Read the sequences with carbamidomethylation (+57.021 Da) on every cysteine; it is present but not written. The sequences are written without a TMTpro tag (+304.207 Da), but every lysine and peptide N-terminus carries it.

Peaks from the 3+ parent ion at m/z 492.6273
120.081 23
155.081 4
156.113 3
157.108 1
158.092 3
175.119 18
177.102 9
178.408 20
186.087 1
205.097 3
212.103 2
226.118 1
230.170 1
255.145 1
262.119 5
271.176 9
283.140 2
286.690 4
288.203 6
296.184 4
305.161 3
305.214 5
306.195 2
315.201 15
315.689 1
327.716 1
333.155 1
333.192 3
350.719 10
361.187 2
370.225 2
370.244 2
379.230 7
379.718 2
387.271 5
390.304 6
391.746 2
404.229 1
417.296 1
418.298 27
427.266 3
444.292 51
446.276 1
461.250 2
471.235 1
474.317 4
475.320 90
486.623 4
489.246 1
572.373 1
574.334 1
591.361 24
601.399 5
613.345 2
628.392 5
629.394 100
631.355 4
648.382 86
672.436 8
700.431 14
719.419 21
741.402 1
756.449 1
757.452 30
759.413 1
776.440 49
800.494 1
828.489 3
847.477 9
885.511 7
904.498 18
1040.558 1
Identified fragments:
175.12	y1 +R
288.20	y2 +L
387.27	y3 +V
444.29	y4 +G
591.36	y5 +F
296.18	y5++
648.38	y6 +G
719.42	y7 +A
776.44	y8 +G
847.48	y9 +A
904.50	y10 +G
418.30	b1 +L
475.32	b2 +G
572.37	b3 +P
629.39	b4 +G
700.43	b5 +A
757.45	b6 +G
828.49	b7 +A
885.51	b8 +G
157.11	y1-H2O
158.09	y1-NH3
271.18	y2-NH3
370.24	y3-NH3
427.27	y4-NH3
574.33	y5-NH3
631.36	y6-NH3
759.41	y8-NH3
390.30	a1
601.40	a4
672.44	a5
800.49	a7
486.62	p-H2O+++
155.08	int(GP)
177.10	int(GF-CO)
186.09	int(GAG)
205.10	int(GF)
212.10	int(GPG)
226.12	int(PGA)
262.12	int(GFG)
283.14	int(GPGA)
333.16	int(GAGF)
361.19	int(GFGV)
120.08	immonium F
305.21	intact tag
Top hit: LGPGAGAGFGVLR, 99%
Mods: only the fixed ones
Mass error: +1.3 ppm
Bonds covered: 12 of 12
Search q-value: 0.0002
Protein: PHD finger protein 23 (PHF23, Q9BUL5)
Location: 188-200
Organism: Homo sapiens
Observed mass: 1474.860 Da

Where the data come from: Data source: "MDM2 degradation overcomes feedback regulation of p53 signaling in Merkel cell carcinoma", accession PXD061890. The sample derives from Homo sapiens. Digestion of the proteins employed trypsin. Data were collected with HCD fragmentation on Orbitrap Fusion Lumos.